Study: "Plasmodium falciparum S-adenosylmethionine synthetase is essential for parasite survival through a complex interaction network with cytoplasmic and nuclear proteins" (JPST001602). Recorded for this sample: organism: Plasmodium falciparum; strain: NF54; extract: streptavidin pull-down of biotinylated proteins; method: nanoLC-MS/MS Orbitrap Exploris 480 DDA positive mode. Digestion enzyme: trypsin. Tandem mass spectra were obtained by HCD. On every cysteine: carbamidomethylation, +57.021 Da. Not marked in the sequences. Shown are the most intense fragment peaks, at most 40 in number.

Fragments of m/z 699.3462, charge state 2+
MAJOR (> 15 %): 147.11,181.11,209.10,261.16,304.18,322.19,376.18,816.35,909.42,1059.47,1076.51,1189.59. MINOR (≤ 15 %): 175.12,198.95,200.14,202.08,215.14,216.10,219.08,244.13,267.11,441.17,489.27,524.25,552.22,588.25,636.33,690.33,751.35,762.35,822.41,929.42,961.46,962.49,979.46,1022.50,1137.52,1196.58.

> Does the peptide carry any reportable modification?
Yes. Present: deamidation on N10.

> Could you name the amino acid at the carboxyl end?
It is lysine (K).

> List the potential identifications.
HALPNNDFIN(deam)NK
Probability correct: 99%

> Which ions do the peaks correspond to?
{"209.10": "b2", "304.18": "b3-H2O", "261.16": "y2", "1076.51": "y9", "322.19": "b3", "147.11": "y1", "181.11": "a2", "376.18": "y3", "1189.59": "y10", "909.42": "b8", "1059.47": "y9-NH3", "244.13": "y2-NH3", "762.35": "b7", "1022.50": "b9", "1137.52": "b10", "489.27": "y4", "441.17": "internal PNND", "979.46": "y8", "751.35": "y6", "636.33": "y5"}

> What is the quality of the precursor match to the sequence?
Calc. m/z 699.3440, error +3.1 ppm.

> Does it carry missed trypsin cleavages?
No, none.

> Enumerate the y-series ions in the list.
y1, y2, y3, y4, y5, y6, y8, y9 and y10.